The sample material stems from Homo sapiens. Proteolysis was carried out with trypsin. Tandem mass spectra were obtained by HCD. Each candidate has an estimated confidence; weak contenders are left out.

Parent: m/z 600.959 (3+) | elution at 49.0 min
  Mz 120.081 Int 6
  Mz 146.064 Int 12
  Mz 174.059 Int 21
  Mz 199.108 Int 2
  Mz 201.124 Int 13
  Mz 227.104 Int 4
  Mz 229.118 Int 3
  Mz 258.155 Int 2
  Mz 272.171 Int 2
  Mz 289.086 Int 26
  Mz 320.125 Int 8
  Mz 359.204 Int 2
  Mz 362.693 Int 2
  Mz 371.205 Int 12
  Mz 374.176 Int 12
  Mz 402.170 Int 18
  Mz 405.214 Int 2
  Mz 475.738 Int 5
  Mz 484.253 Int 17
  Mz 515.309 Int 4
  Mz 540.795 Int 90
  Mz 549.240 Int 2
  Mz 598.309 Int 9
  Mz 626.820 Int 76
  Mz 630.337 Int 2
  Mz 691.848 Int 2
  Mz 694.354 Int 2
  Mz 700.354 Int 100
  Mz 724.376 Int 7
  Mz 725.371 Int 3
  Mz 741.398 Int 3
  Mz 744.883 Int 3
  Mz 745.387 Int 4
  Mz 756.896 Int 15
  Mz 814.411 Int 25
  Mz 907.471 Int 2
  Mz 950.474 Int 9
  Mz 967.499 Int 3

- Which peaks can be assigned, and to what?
  120.08 imm F, 146.06 a(1)+, 174.06 b(1)+, 199.11 int PE-CO, 201.12 int DL-CO, 227.10 int PE, 229.12 int DL, 258.16 y(4)++, 272.17 y(2)+, 289.09 b(2)+, 320.13 int FGD, 359.20 y(3)+, 362.69 y(6)-NH3++, 371.21 y(6)++, 374.18 a(3)+, 402.17 b(3)+, 475.74 y(8)-NH3++, 484.25 y(8)++, 515.31 y(4)+, 540.80 y(9)++, 549.24 b(4)+, 598.31 y(10)++, 626.82 y(11)++, 700.35 y(12)++, 724.38 y(6)-NH3+, 741.40 y(6)+, 756.90 y(13)++, 814.41 y(14)++, 950.47 y(8)-NH3+, 967.50 y(8)+

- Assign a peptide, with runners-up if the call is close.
  [Acetyl]-MDLFGDLPEPERSPR
Conf.: confident, 99%

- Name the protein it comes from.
  Integrin-linked kinase-associated serine/threonine phosphatase 2C (ILKAP, Q9H0C8), residues 1 to 15.

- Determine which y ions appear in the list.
  y2, y3, y4, y6, y8, y9, y10, y11, y12, y13 and y14.

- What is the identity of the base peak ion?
  The peak at m/z 700.354 is the ion y(12)++, which here means the last 12 residues (FGDLPEPERSPR), charge 2+.